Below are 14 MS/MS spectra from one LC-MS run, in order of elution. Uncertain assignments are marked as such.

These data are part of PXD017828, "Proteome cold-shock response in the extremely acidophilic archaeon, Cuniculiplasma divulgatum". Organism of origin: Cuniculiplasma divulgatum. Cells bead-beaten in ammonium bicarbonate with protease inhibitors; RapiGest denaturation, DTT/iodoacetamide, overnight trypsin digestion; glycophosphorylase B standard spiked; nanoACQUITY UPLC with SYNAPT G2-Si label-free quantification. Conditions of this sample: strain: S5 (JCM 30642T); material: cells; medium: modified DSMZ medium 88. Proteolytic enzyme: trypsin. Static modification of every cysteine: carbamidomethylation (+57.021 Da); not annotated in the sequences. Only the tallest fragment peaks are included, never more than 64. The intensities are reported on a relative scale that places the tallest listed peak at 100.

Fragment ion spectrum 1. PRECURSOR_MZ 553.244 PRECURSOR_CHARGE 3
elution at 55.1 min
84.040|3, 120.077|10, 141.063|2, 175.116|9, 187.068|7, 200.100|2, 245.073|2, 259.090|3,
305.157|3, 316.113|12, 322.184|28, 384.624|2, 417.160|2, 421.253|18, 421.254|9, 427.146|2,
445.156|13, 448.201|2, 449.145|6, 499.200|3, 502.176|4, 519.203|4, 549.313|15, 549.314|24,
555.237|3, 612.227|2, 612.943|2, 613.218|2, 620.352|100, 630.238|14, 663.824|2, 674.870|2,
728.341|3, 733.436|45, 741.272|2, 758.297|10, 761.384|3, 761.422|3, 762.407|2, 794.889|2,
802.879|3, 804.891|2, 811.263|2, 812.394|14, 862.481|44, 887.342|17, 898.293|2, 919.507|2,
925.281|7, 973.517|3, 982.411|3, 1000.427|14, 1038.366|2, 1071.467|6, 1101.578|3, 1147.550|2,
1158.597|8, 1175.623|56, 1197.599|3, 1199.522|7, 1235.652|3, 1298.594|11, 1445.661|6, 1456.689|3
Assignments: {"y1 +R": 175.116, "y2 +F": 322.184, "y3 +V": 421.254, "y4 +Q": 549.314, "y5 +A": 620.352, "y6 +I": 733.436, "b2 +AD": 187.068, "b3 +E": 316.113, "b4 +E": 445.156, "b5 +G": 502.176, "b6 +Q": 630.238, "b7 +Q": 758.297, "b8 +E(k)": 925.281, "b9 +I": 1038.366, "y2-NH3": 305.157, "b4-H2O": 427.146, "b6-H2O": 612.227, "b6-NH3": 613.218, "b7-NH3": 741.272, "a4": 417.160, "int(AQ)": 200.100, "int(EE)": 259.090}
Interpretation: ADEEGQQEIAQVFR, carrying a potassium ion in place of a proton (+37.956 Da) at an undetermined site
Confidence: 0.90
Alternative assignments: none

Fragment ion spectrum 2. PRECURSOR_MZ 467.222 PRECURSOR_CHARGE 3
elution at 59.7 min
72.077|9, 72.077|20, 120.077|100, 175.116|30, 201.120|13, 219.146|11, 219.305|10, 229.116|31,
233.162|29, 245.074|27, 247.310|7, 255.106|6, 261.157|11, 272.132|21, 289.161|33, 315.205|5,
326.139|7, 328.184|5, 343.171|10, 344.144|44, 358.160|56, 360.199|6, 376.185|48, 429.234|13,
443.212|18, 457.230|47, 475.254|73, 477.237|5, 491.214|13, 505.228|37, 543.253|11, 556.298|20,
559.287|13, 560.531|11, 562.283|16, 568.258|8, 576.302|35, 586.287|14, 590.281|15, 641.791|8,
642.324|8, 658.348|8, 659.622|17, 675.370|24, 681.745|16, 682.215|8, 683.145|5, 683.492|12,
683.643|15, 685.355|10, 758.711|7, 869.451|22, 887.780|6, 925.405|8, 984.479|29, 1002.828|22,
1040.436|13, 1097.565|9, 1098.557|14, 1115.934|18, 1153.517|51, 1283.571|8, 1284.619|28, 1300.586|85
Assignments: {"y1 +R": 175.116, "y2 +N": 289.161, "y3 +A": 360.199, "y8": 925.405, "y9 +D": 1040.436, "y10 +L": 1153.517, "y11 +F": 1300.586, "b4": 475.254, "y2-NH3": 272.132, "y3-NH3": 343.171, "y10-H2O++": 568.258, "y11-NH3": 1283.571, "y11-H2O++": 641.791, "b5-H2O": 586.287, "b6-H2O": 685.355, "a2": 219.146, "int(EVV)": 328.184, "int(DEV)": 344.144, "int(LDE)": 358.160, "int(FLD)": 376.185, "int(DEVV)": 443.212, "int(LDEV)": 457.230, "int(FLDE)": 505.228}
Interpretation: VFLDEVVAEANR plus a calcium ion in place of two protons (+37.947 Da), site not determined
Confidence: 0.90
Alternative assignments: none

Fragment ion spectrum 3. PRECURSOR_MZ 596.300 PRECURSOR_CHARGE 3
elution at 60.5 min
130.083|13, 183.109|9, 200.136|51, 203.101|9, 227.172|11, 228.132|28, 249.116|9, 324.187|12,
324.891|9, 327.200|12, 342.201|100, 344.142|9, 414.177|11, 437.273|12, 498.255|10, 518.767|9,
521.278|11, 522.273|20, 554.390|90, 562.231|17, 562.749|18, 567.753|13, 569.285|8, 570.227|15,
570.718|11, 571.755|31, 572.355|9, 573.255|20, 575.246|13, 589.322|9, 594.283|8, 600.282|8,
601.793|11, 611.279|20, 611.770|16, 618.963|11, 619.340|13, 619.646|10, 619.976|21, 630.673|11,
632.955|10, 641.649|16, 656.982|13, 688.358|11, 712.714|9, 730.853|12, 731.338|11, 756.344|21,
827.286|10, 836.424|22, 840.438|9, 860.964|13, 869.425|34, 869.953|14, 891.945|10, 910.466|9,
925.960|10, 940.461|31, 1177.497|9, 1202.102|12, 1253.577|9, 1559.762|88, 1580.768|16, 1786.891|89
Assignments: {"y4": 498.255, "y6 +EE": 756.344, "y7 +L": 869.425, "y12++": 730.853, "y13 +V": 1559.762, "b2 +NI": 228.132, "b3 +V": 327.200, "a2": 200.136, "parent": 1786.891, "int(VLE)": 342.201}
Interpretation: NIVLNDQVLEEYSTK with a sodium ion in place of a proton (+21.982 Da); the site is not settled
Confidence: 0.40
Alternative assignments: none

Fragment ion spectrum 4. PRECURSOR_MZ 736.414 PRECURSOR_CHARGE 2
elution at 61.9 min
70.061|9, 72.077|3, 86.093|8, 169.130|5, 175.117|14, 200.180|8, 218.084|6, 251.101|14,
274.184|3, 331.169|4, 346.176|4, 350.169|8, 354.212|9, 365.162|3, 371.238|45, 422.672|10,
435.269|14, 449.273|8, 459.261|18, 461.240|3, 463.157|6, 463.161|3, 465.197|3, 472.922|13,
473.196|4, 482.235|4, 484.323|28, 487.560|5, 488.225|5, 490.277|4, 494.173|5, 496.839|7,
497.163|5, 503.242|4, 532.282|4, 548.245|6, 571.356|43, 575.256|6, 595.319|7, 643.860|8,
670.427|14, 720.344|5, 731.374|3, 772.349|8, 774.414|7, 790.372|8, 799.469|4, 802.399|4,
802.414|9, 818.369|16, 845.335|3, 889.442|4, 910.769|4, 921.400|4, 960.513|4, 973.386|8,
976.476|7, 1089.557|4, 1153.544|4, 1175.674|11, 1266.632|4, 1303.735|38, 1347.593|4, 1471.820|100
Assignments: {"y1 +R": 175.117, "y2 +V": 274.184, "y3 +P": 371.238, "y4 +L": 484.323, "y5 +S": 571.356, "y6 +V": 670.427, "y10": 1175.674, "y11 +Q": 1303.735, "b7": 802.414, "y3-NH3": 354.212, "y8-NH3++": 459.261, "y11-NH3++": 643.860, "a7": 774.414, "parent": 1471.820}
Interpretation: APQQILEVSLPVR with a sodium ion in place of a proton (+21.982 Da); the site is not settled
Confidence: 0.90
Alternative assignments: none

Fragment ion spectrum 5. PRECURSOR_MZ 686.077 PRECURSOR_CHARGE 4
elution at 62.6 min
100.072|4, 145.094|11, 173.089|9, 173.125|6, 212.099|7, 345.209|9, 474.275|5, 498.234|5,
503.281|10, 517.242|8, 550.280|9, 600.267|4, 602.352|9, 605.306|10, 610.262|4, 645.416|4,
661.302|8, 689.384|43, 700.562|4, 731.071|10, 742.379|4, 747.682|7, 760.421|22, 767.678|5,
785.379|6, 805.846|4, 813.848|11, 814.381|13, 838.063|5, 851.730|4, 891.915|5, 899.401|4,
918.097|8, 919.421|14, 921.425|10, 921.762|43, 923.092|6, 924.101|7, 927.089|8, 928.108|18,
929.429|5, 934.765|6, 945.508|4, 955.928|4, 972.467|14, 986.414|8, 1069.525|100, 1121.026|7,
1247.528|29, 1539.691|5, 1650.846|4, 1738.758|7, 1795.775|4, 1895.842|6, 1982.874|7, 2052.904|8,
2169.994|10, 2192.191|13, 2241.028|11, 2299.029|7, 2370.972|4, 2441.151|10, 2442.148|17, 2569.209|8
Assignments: {"y4": 503.281, "y5 +V": 602.352, "y6 +S": 689.384, "y7 +A": 760.421, "y9 +NA": 945.508, "y21": 2169.994, "y22 +A": 2241.028, "y22++": 1121.026, "y24 +SI": 2441.151, "y26 +GA": 2569.209, "b22": 2052.904, "y24 isotope": 2442.148}
Interpretation: ATGASIASSVDELSPSDLGNAASVEQVK with a potassium ion in place of a proton (+37.956 Da); the site is not settled
Confidence: 0.40
Alternative assignments: none

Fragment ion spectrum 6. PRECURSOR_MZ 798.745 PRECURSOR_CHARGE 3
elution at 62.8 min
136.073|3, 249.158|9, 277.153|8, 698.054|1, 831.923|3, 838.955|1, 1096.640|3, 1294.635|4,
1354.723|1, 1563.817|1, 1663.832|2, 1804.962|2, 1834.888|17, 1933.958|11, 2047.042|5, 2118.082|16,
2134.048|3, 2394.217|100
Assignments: {"y15++": 831.923, "y17 +GD": 1834.888, "y18 +V": 1933.958, "y19 +L": 2047.042, "y20 +A": 2118.082, "b2 +YL": 277.153, "parent": 2394.217}
Interpretation: YLALVGDPVTNEPIGTTEQNLK with a sodium ion in place of a proton (+21.982 Da); the site is not settled
Confidence: 0.40
Alternative assignments: none

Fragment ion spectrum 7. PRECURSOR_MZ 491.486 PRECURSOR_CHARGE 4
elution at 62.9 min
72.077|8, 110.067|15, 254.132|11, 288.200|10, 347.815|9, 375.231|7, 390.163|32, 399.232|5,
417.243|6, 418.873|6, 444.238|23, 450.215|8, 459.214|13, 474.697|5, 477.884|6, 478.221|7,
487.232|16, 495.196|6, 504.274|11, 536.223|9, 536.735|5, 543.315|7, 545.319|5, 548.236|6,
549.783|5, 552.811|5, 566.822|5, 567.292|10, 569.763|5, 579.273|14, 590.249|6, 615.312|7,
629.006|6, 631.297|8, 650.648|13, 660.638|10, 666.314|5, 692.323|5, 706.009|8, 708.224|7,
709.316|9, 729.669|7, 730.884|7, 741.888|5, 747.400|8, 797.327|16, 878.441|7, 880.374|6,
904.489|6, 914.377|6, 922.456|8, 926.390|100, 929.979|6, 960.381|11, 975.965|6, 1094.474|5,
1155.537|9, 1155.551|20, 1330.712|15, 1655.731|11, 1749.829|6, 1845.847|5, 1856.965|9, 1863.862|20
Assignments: -
Interpretation: no reliable match

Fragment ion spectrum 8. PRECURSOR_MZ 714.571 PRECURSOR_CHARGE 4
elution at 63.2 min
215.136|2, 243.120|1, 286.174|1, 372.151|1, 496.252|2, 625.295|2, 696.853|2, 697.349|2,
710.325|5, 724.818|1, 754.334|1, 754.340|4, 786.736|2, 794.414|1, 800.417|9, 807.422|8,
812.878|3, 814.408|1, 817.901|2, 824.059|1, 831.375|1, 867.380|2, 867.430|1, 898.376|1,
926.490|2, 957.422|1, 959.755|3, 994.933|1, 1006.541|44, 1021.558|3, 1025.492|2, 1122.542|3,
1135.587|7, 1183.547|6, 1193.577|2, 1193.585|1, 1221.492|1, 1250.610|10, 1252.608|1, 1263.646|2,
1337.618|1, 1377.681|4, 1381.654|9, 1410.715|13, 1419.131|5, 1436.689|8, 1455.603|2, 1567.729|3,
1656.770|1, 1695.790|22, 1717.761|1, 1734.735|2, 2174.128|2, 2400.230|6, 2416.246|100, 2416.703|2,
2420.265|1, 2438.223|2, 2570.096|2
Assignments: {"y4": 496.252, "y5 +E": 625.295, "y6 +E": 754.334, "y7 +L": 867.430, "y9 +GT": 1025.492, "y10 +P": 1122.542, "y11 +A": 1193.577, "y12 +G": 1250.610, "y13 +M": 1381.654, "y16++ +PGV": 817.901, "y24": 2570.096, "b3 +LAT": 286.174, "b11": 1221.492, "parent-NH3++++": 710.325}
Interpretation: LATPANWQEGDPGVMGAPGTLEESYAR with a calcium ion in place of two protons (+37.947 Da) (unlocalised)
Confidence: 0.40
Alternative assignments: none

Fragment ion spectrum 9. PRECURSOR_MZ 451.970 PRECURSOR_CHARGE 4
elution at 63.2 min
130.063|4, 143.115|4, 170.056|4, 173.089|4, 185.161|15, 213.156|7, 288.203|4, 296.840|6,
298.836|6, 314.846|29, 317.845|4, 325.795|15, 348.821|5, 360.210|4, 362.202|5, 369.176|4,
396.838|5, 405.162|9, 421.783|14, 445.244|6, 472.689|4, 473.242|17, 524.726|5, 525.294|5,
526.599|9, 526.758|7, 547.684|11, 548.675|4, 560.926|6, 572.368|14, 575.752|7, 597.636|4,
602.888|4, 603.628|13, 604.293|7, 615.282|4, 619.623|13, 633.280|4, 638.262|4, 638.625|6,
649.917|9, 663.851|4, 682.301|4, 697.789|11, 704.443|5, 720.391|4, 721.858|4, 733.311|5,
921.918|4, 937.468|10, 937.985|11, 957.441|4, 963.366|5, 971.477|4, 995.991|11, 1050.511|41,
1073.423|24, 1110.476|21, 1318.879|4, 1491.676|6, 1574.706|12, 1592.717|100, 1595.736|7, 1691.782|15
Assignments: -
Interpretation: no peptide assigned

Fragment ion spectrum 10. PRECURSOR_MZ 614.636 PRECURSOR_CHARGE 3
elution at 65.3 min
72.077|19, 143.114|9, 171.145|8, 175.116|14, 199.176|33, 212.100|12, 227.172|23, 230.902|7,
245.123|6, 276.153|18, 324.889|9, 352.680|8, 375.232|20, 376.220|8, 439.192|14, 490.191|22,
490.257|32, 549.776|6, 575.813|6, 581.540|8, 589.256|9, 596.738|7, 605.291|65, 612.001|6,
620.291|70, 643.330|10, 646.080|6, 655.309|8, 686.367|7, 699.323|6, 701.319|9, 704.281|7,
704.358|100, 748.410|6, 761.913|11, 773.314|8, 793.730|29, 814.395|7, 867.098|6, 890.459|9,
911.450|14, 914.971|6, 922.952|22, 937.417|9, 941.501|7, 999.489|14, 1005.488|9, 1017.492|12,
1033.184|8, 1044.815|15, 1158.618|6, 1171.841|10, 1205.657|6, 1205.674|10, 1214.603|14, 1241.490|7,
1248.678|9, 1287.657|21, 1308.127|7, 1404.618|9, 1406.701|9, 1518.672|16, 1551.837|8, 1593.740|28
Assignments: {"y1 +R": 175.116, "y3 +IS": 375.232, "y4 +D": 490.257, "y5 +D": 605.291, "y6 +V": 704.358, "y6++": 352.680, "y8 +SV": 890.459, "y9 +D": 1005.488, "y12 +YD(na)V": 1404.618, "y13 +N": 1518.672, "b2 +IL": 227.172, "y2-NH3": 245.123, "a2": 199.176}
Interpretation: ILPNYDVDSVVDDISR with a sodium ion in place of a proton (+21.982 Da); the site is not settled
Confidence: 0.90
Alternative assignments: none

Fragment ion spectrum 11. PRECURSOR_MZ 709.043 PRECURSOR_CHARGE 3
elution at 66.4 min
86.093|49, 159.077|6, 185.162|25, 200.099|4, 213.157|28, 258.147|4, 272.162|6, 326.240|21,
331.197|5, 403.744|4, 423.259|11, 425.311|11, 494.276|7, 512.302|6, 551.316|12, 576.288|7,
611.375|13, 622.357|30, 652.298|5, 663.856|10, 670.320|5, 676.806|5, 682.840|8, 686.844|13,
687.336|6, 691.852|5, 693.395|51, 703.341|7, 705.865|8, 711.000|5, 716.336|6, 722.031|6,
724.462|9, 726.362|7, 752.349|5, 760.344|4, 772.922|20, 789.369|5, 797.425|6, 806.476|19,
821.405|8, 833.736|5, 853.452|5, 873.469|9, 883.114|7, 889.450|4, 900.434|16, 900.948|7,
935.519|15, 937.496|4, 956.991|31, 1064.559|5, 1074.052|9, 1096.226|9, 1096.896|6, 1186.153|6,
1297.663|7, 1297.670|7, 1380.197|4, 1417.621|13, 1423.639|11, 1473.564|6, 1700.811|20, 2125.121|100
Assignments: -
Interpretation: not identified

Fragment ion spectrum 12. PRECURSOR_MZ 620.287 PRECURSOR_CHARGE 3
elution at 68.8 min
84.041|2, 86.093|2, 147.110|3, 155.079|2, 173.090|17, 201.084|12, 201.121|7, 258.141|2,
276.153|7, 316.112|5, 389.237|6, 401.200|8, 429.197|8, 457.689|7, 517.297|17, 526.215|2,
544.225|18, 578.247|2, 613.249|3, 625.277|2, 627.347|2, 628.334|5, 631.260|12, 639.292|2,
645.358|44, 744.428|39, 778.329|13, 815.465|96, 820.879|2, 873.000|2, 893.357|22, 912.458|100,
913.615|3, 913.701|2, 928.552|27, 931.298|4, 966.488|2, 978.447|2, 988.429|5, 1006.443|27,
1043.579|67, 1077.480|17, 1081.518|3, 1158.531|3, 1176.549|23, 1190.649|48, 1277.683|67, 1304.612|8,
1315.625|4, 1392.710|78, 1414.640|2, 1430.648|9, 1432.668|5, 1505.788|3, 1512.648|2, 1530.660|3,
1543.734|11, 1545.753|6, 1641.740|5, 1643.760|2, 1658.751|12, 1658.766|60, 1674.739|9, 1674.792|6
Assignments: {"y1 +K": 147.110, "y8": 966.488, "y9 +D": 1081.518, "y11 +SF": 1315.625, "y12 +D": 1430.648, "y13 +L": 1543.734, "y14 +D": 1658.766, "b2 +AE": 201.084, "b3 +D": 316.112, "b4 +L": 429.197, "b5 +D": 544.225, "b6 +S": 631.260, "b7 +F": 778.329, "b8 +D": 893.357, "b9 +I": 1006.443, "b10 +A": 1077.480, "b11 +V": 1176.549, "b12 +Q": 1304.612, "b13 +Q": 1432.668, "b14 +L": 1545.753, "y14-NH3": 1641.740, "y14-H2O++": 820.879, "b5-H2O": 526.215, "b6-H2O": 613.249, "b9-H2O": 988.429, "b11-H2O": 1158.531, "b13-H2O": 1414.640, "a2": 173.090, "a4": 401.200, "a9": 978.447}
Interpretation: AEDLDSFDIAVQQLEK + a potassium ion in place of a proton (+37.956 Da) (site open)
Confidence: 0.90
Alternative assignments: none

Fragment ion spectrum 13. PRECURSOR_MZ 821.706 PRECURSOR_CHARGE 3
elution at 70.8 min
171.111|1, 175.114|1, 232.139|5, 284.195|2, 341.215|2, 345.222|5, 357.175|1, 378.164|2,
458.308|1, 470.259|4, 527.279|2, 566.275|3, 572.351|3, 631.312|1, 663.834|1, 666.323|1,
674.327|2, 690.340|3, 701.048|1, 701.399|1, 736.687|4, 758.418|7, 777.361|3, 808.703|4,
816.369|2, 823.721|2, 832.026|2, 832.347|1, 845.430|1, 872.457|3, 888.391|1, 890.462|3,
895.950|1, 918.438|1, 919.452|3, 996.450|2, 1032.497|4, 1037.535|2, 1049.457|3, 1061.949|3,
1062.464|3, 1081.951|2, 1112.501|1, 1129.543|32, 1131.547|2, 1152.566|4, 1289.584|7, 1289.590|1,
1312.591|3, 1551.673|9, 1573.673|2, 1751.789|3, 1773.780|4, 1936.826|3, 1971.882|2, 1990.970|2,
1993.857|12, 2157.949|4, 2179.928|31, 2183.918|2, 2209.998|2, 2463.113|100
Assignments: {"y2 +GR": 232.139, "y3 +I": 345.222, "y4 +I": 458.308, "y5 +N": 572.351, "y6 +E": 701.399, "y7 +G": 758.418, "y8 +C": 918.438, "y9 +N": 1032.497, "y10 +P": 1129.543, "y11 +C": 1289.584, "y13 +FD(na)": 1573.673, "y15 +SI": 1773.780, "y16 +Y": 1936.826, "y17 +G": 1993.857, "y18++ +E": 1061.949, "y19 +G": 2179.928, "b2 +GL": 171.111, "b3 +I": 284.195, "b4 +G": 341.215, "b5 +E": 470.259, "b6 +G": 527.279, "b7 +Y": 690.340, "b9 +SI": 890.462, "b10 +F": 1037.535, "y10-NH3": 1112.501, "y19-NH3++": 1081.951, "b9-H2O": 872.457, "parent": 2463.113, "int(ENI)": 357.175}
Interpretation: GLIGEGYSIFDCPNCGENIIGR with a sodium ion in place of a proton (+21.982 Da) (unlocalised)
Confidence: 0.90
Alternative assignments: none

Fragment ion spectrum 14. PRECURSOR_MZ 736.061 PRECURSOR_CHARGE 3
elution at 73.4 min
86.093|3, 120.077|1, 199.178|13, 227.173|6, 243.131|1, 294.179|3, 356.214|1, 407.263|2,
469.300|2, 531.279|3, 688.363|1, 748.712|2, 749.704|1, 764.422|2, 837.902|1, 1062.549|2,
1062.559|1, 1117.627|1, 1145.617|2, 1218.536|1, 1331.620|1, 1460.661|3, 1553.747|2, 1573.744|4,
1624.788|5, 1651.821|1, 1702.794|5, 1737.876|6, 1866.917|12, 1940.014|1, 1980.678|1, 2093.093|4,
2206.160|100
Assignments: -
Interpretation: unidentified